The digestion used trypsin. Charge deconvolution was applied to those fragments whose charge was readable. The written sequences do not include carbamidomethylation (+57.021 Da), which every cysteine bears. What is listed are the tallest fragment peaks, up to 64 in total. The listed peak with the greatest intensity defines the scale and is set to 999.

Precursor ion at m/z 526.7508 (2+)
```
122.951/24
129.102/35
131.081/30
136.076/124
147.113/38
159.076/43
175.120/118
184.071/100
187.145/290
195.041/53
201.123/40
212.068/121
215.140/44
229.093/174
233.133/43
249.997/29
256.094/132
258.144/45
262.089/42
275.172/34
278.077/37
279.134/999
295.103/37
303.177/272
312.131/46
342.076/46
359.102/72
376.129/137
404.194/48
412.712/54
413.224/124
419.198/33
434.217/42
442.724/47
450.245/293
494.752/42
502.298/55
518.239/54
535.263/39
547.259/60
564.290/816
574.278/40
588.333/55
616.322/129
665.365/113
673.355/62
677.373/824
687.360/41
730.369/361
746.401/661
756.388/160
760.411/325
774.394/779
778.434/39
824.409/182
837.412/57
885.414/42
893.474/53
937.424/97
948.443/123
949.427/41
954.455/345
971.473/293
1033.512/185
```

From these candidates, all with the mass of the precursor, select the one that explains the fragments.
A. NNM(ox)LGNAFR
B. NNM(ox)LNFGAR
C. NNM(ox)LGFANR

(B)
Totals of matched b and y ions: 7 for A, 9 for B and 7 for C.

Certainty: firm, 99%
Marked peaks:
677.373 y6
564.290 y5
760.411 y7-CH4SO
450.245 y4
303.177 y3
824.409 y7
229.093 b2
376.129 b3
212.068 b2-NH3
175.120 y1
359.102 b3-NH3
547.259 y5-NH3
518.239 parent-NH3++
412.712 y7++
404.194 y7-NH3++
312.131 b3-CH4SO
494.752 parent-CH4SO++